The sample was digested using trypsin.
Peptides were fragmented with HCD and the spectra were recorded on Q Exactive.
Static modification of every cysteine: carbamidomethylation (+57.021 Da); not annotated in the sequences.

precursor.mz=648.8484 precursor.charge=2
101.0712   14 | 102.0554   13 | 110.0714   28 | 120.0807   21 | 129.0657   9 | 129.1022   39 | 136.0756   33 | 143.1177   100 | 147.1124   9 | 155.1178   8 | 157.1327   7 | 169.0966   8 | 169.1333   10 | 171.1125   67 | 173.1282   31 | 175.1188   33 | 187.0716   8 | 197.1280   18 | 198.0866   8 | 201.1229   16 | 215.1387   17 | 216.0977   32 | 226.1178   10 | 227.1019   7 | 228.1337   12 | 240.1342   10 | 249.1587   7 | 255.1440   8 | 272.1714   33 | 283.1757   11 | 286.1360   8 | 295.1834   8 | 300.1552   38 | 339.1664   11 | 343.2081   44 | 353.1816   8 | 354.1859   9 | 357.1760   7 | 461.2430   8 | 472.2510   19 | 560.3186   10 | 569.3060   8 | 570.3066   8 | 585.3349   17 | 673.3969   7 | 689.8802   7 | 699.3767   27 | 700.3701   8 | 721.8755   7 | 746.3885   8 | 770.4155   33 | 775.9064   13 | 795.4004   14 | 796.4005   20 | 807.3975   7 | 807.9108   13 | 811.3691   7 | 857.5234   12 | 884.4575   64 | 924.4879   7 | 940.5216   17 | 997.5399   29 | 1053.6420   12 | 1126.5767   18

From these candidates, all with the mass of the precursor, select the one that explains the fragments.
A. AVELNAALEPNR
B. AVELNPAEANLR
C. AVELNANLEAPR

Option C, AVELNANLEAPR.

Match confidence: 99%
Explained peaks:
102.0554 → imm. E
143.1177 → a2
169.0966 → int AP
171.1125 → b2
175.1188 → y1
228.1337 → int LN
255.1440 → y2-NH3
272.1714 → y2
300.1552 → b3
339.1664 → int ELN-H2O
343.2081 → y3
357.1760 → int ELN
472.2510 → y4
585.3349 → y5
699.3767 → y6
770.4155 → y7
884.4575 → y8
997.5399 → y9
1126.5767 → y10